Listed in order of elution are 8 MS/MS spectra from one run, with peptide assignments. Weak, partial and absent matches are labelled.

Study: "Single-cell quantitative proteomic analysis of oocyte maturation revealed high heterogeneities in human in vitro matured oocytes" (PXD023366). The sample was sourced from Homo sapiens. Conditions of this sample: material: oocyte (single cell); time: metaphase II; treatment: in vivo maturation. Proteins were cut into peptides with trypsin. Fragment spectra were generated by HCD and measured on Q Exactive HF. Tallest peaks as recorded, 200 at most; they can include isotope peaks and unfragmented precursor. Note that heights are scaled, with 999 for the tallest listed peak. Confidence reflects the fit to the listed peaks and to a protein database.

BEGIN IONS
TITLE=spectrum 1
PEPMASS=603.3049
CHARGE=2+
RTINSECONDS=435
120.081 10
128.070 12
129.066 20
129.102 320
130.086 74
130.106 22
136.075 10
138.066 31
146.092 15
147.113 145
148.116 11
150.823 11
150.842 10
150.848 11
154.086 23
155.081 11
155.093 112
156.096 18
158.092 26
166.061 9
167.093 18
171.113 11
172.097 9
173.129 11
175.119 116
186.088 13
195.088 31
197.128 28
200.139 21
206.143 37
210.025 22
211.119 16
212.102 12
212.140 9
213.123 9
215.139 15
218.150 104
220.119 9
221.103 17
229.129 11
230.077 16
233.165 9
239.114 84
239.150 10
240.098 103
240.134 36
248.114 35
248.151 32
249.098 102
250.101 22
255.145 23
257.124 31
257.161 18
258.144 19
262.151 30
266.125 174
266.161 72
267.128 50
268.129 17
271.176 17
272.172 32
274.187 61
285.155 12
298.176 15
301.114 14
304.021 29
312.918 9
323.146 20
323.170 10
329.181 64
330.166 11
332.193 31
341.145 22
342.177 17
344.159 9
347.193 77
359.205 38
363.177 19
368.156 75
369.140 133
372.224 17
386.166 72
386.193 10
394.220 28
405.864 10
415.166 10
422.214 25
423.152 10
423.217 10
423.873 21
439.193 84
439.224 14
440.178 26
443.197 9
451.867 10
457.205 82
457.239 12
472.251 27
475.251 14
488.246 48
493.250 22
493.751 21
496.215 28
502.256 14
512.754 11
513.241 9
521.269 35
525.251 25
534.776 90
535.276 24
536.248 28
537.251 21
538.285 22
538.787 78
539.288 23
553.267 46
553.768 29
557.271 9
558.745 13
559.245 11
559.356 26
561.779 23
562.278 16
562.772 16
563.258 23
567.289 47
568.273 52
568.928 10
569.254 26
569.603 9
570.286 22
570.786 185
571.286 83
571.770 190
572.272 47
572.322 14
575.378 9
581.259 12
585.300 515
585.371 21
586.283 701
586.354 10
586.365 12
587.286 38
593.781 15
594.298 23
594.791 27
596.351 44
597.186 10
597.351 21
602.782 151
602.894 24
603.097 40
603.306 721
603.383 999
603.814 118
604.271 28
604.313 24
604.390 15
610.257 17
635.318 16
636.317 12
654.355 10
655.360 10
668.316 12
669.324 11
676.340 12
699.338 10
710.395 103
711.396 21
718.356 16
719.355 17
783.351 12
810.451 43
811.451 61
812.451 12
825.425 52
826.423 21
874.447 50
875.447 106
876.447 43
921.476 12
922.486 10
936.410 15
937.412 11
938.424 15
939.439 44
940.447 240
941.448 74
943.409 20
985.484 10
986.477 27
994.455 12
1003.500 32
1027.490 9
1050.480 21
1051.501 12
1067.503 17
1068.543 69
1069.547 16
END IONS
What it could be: {"HKDDNPNLPR": "secure"}
Calculated mass: 1204.5949 Da
Mass error: +0.3 ppm
Protein's organism: Homo sapiens
Neutral mass: 1204.595 Da
Residues the ladder does not order: P6-L8
Marked peaks: 175.119 = y1; 272.172 = y2; 596.351 = y5; 710.395 = y6; 825.425 = y7; 940.447 = y8; 1068.543 = y9; 534.776 = y9^2; 266.161 = b2; 496.215 = b4; 610.257 = b5; 158.092 = y1-17; 255.145 = y2-17; 248.151 = b2-18; 363.177 = b3-18; 594.298 = precursor-18^2; 594.791 = precursor-17^2; 603.306 = precursor^2; 535.276 = y9^2 13C; 597.351 = y5 13C; 711.396 = y6 13C; 826.423 = y7 13C; 941.448 = y8 13C; 1069.547 = y9 13C

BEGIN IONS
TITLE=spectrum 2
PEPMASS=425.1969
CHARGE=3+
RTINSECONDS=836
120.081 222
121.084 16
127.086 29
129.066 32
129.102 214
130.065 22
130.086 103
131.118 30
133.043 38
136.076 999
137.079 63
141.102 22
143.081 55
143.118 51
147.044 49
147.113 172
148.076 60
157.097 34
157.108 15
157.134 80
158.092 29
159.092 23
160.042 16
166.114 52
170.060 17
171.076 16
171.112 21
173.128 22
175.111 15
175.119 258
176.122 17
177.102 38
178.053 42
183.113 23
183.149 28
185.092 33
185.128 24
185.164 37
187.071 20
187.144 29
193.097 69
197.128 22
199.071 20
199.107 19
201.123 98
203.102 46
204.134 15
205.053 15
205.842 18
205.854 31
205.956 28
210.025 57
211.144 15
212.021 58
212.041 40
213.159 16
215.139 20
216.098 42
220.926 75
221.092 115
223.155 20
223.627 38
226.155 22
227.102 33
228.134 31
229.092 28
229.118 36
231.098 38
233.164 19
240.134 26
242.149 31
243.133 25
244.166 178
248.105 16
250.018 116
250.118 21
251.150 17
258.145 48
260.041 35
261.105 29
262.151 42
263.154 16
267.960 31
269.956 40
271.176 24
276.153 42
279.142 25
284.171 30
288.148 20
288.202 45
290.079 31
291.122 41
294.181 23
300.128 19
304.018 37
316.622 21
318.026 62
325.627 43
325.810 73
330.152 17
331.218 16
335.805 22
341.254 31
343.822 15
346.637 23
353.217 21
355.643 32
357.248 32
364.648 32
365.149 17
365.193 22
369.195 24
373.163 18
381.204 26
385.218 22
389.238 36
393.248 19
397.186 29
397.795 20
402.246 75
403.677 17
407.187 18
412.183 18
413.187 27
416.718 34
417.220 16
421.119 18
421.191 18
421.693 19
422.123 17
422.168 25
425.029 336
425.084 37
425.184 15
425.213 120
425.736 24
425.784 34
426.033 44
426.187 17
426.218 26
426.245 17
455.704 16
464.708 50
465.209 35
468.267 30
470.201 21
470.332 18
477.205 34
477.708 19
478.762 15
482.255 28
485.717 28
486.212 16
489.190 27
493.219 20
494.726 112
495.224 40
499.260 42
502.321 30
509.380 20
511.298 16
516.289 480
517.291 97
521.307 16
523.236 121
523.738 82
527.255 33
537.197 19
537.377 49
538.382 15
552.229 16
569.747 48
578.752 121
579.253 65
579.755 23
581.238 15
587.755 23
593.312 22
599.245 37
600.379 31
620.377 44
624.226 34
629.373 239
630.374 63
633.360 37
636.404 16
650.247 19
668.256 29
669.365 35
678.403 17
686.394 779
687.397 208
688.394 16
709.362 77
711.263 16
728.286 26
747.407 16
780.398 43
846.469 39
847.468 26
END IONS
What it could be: {"VEGFLEEDRR with an aluminium ion in place of three protons (+23.958 Da); the site is not settled": "probable"}
Neutral mass: 1272.569 Da
Marked peaks: 175.119 = y1; 331.218 = y2; 166.114 = y2^2; 223.627 = y3^2; 599.245 = y4; 300.128 = y4^2; 728.286 = y5; 364.648 = y5^2; 421.191 = y6^2; 494.726 = y7^2; 330.152 = y7^3; 523.236 = y8^2; 587.755 = y9^2; 229.118 = b2; 157.108 = y1-18; 158.092 = y1-17; 581.238 = y4-18; 291.122 = y4-18^2; 711.263 = y5-17; 355.643 = y5-18^2; 412.183 = y6-18^2; 485.717 = y7-18^2; 486.212 = y7-17^2; 578.752 = y9-18^2; 201.123 = a2; 258.145 = a3; 120.081 = imm F; 121.084 = imm F 13C; 176.122 = y1 13C; 365.149 = y5^2 13C; 495.224 = y7^2 13C; 523.738 = y8^2 13C; 579.253 = y9-18^2 13C; 579.755 = y9-18^2 13C2

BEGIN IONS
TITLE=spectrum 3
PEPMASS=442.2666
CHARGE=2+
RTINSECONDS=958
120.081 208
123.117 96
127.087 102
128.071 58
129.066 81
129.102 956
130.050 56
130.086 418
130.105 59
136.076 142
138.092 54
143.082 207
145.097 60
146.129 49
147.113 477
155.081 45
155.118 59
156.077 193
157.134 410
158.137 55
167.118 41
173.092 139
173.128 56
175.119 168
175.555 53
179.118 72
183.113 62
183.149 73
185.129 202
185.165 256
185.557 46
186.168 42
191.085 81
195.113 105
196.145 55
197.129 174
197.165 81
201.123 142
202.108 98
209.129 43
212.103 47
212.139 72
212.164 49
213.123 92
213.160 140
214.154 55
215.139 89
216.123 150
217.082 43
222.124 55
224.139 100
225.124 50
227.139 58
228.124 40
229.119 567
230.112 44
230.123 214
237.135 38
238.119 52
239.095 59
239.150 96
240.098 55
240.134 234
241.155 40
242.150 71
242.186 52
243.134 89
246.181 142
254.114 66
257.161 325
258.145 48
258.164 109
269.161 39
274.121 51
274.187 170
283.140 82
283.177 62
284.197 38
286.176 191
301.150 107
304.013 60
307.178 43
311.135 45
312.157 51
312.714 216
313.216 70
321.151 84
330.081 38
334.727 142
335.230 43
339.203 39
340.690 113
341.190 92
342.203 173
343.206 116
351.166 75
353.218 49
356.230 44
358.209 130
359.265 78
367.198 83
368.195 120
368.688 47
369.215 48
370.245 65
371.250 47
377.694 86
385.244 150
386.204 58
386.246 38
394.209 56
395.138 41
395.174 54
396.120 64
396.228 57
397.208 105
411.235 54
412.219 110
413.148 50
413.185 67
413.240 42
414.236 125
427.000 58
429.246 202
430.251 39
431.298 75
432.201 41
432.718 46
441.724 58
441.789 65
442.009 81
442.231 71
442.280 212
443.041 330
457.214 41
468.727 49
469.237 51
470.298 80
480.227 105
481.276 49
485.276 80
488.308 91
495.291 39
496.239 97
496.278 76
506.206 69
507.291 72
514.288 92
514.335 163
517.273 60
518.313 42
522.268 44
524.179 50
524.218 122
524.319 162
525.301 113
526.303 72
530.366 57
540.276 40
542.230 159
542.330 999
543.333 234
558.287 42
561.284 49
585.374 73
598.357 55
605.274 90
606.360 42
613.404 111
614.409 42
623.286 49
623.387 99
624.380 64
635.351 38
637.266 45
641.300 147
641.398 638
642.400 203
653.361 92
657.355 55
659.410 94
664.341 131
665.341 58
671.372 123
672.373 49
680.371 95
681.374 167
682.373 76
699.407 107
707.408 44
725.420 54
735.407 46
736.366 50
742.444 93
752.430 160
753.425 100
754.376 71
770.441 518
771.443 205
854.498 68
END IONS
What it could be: {"VLEKQLPG": "probable"}
Calculated mass: 882.5175 Da
Mass error: +1.3 ppm
Protein's organism: Homo sapiens
Neutral mass: 882.519 Da
Residues the ladder does not order: V1-L2, P7-G8
Marked peaks: 173.092 = y2; 286.176 = y3; 414.236 = y4; 542.330 = y5; 671.372 = y6; 213.160 = b2; 342.203 = b3; 470.298 = b4; 598.357 = b5; 155.081 = y2-18; 397.208 = y4-17; 525.301 = y5-17; 653.361 = y6-18; 227.139 = b4-17^2; 185.165 = a2; 186.168 = a2 13C; 526.303 = y5-17 13C; 543.333 = y5 13C; 672.373 = y6 13C

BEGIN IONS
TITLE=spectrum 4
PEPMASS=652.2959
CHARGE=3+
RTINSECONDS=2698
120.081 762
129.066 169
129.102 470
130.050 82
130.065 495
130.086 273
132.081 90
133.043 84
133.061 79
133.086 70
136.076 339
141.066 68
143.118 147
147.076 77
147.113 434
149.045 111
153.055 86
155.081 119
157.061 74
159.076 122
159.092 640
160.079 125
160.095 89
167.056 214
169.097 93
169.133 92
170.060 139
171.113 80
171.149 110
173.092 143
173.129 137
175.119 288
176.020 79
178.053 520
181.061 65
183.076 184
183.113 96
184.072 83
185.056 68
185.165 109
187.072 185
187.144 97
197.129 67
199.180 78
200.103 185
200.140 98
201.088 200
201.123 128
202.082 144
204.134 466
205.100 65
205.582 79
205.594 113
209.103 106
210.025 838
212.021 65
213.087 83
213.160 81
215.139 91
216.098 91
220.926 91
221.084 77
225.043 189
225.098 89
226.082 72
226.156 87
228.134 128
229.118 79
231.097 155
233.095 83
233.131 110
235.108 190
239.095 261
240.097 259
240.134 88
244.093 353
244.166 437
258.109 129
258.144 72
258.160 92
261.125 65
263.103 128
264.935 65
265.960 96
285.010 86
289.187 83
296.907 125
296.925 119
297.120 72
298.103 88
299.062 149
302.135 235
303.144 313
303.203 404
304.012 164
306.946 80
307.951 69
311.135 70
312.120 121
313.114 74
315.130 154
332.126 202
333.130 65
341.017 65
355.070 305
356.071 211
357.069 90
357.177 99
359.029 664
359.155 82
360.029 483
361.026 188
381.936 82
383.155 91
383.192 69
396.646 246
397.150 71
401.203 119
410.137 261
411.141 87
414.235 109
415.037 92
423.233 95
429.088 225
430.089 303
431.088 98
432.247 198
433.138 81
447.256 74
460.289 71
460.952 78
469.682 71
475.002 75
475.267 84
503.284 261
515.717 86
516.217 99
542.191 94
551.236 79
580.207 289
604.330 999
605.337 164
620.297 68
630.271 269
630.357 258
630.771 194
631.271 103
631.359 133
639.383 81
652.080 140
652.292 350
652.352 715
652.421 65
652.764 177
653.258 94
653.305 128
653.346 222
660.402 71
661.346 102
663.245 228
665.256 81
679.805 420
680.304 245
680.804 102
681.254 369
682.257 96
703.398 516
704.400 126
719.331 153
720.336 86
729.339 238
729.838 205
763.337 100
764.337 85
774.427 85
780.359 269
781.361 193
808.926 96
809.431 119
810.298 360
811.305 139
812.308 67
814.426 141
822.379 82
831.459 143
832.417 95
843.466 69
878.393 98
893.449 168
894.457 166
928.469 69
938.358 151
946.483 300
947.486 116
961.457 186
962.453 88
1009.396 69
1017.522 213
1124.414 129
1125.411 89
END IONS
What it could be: {"M(+15.99)T(-18.01)DSFTEQADQVTAEVGK": "outside chance", "M(+15.99)TDSFT(-18.01)EQADQVTAEVGK": "outside chance", "M(+15.99)TDS(-18.01)FTEQADQVTAEVGK": "outside chance", "M(+15.99)TD(-18.01)SFTEQADQVTAEVGK": "outside chance"}
Protein's organism: Homo sapiens
Neutral mass: 1953.866 Da
Marked peaks (first sequence): 147.113 = y1; 204.134 = y2; 303.203 = y3; 432.247 = y4; 503.284 = y5; 604.330 = y6; 703.398 = y7; 831.459 = y8; 946.483 = y9; 1017.522 = y10; 433.138 = b4; 580.207 = b5; 681.254 = b6; 810.298 = b7; 938.358 = b8; 1009.396 = b9; 1124.414 = b10; 129.102 = y1-18; 130.086 = y1-17; 414.235 = y4-18; 814.426 = y8-17; 928.469 = y9-18; 663.245 = b6-18; 653.258 = a6; 652.292 = precursor^3; 302.135 = int. TAE; 315.130 = int. QAD; 357.177 = int. AEVG; 359.155 = int. TEQ; 401.203 = int. VTAE; 120.081 = imm F; 605.337 = y6 13C; 682.257 = b6 13C; 704.400 = y7 13C; 811.305 = b7 13C; 812.308 = b7 13C2; 947.486 = y9 13C; 1125.411 = b10 13C

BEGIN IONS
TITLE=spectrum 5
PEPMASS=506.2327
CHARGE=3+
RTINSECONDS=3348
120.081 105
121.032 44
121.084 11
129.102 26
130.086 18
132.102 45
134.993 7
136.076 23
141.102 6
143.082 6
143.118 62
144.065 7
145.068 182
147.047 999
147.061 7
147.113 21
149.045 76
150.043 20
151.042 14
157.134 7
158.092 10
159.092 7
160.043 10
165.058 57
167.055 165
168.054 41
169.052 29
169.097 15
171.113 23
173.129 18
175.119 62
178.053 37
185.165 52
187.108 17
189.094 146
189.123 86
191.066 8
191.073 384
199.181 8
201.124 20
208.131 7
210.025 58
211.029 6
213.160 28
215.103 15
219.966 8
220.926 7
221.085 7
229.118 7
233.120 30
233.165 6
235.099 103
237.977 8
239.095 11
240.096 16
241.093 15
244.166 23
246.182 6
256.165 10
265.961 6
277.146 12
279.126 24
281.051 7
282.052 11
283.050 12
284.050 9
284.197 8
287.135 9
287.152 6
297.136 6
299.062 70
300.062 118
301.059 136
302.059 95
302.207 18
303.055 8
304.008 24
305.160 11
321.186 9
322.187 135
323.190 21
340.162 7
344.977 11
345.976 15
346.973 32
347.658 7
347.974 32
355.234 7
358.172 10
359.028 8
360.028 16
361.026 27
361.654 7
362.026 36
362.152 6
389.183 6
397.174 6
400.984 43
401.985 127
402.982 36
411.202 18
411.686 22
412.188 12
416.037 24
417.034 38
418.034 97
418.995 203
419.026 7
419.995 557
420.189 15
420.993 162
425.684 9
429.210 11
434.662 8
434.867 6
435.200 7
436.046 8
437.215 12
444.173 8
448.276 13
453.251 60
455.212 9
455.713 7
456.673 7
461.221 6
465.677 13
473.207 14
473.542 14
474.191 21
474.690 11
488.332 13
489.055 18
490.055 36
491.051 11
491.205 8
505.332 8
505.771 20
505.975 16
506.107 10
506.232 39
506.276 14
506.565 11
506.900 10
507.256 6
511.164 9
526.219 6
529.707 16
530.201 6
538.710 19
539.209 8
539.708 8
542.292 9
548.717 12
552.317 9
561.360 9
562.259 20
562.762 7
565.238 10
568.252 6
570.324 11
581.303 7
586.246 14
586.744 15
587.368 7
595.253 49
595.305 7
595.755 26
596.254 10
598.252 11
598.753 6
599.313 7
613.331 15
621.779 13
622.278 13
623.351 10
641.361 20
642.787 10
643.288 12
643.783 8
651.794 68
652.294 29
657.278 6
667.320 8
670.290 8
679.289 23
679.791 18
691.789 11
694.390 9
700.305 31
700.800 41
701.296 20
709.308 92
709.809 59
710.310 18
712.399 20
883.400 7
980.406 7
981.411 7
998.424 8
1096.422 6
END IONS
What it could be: no peptide assigned
Neutral mass: 1515.676 Da

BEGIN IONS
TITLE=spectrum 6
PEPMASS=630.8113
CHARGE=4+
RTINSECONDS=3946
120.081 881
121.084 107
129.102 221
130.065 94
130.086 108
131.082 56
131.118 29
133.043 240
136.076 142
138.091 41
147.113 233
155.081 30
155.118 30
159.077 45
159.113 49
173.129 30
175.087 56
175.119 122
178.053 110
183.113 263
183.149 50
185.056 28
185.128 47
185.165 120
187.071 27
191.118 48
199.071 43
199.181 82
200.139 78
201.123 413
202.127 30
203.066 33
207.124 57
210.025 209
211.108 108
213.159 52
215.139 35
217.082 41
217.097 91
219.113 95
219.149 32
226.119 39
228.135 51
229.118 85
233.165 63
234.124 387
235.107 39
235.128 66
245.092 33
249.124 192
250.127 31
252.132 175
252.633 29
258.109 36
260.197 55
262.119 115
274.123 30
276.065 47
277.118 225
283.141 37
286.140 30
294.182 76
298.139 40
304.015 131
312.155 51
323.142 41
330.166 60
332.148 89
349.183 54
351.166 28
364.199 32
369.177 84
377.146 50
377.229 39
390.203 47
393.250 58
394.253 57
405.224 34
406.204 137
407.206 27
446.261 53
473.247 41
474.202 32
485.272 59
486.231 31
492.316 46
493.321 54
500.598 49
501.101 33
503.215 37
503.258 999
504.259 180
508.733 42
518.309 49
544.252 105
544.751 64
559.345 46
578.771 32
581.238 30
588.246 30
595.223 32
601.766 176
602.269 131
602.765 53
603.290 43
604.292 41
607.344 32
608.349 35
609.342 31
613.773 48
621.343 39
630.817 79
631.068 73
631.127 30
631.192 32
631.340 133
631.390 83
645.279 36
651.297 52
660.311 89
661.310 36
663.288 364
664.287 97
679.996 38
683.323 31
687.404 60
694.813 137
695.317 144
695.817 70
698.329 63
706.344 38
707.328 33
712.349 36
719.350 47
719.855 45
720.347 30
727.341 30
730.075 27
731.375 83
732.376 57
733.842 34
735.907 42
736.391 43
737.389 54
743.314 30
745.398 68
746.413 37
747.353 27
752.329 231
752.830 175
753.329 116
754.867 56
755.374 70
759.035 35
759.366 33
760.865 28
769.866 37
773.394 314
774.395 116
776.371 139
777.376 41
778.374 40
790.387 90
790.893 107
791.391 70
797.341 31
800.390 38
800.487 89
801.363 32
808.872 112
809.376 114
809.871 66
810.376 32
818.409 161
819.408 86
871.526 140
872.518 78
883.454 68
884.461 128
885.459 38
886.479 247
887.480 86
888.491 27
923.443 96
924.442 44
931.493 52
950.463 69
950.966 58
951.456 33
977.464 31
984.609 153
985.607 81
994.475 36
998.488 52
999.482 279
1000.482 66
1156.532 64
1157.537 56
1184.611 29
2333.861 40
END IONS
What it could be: unidentified
Neutral mass: 2519.216 Da

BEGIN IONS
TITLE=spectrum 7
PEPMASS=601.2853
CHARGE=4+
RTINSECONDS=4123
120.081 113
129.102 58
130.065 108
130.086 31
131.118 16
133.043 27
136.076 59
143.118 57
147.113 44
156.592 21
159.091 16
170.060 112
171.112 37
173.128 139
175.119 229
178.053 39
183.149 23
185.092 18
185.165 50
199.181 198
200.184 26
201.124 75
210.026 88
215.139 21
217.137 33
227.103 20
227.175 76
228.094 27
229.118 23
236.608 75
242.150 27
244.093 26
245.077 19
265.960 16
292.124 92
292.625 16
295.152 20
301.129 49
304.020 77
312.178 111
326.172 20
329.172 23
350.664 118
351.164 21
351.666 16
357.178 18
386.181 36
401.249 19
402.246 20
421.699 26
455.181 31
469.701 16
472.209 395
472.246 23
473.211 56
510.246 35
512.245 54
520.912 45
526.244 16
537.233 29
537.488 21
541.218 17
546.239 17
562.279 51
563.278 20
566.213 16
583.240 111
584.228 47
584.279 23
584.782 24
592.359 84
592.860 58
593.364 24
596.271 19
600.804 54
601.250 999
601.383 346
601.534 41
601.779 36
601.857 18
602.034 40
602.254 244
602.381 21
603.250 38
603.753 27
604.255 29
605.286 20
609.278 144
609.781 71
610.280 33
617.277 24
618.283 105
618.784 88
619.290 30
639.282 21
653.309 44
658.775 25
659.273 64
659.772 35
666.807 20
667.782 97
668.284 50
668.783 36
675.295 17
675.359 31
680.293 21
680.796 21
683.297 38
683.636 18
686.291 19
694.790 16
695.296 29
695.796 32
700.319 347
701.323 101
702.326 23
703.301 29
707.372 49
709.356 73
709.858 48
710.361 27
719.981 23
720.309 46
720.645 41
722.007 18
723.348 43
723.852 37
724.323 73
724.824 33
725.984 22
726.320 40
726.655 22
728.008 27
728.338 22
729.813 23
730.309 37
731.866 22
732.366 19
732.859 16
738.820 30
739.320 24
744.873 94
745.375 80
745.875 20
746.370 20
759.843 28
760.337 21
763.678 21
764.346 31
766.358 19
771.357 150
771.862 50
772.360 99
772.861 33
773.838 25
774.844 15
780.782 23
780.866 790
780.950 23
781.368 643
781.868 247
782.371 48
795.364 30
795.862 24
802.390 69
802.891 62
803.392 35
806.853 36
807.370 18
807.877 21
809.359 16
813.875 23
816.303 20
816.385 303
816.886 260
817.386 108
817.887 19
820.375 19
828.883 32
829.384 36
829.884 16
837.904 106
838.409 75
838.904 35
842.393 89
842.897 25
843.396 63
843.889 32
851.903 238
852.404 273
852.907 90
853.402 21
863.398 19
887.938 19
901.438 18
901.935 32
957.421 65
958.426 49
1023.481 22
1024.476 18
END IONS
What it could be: unassigned
Neutral mass: 2401.112 Da

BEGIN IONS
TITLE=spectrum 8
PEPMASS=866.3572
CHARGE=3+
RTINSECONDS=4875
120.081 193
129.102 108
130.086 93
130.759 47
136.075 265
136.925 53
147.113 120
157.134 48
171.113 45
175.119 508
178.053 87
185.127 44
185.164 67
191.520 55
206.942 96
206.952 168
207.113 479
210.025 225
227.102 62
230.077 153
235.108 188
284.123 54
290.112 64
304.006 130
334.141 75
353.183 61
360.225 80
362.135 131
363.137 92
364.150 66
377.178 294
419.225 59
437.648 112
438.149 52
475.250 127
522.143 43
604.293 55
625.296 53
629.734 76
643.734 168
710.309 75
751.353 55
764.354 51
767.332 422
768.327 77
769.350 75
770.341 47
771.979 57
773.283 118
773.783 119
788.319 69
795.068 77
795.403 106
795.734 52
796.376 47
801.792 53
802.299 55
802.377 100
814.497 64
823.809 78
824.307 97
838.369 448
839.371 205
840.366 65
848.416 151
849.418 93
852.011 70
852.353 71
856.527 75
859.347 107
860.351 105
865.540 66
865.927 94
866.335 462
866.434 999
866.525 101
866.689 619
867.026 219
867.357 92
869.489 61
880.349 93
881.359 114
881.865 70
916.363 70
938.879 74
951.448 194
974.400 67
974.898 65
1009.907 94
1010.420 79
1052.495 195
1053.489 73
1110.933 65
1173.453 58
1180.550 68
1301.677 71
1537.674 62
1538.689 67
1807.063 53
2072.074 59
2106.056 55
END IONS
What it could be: {"SFENTAADWPEMQTLAGAFDSDR, carrying a calcium ion in place of two protons (+37.947 Da) at an undetermined site": "probable"}
Protein's organism: Homo sapiens
Neutral mass: 2596.050 Da
Marked peaks: 175.119 = y1; 377.178 = y3; 710.309 = y6; 767.332 = y7; 838.369 = y8; 951.448 = y9; 1052.495 = y10; 1180.550 = y11; 1537.674 = y14; 769.350 = y14^2; 938.879 = y16^2; 974.400 = y17^2; 1009.907 = y18^2; 788.319 = y21^3; 235.108 = b2; 364.150 = b3; 1173.453 = y21-17^2; 207.113 = a2; 157.134 = int. LA-28; 185.127 = int. LA; 227.102 = int. PE; 334.141 = int. AFD; 120.081 = imm F; 839.371 = y8 13C; 974.898 = y17^2 13C; 1053.489 = y10 13C; 1538.689 = y14 13C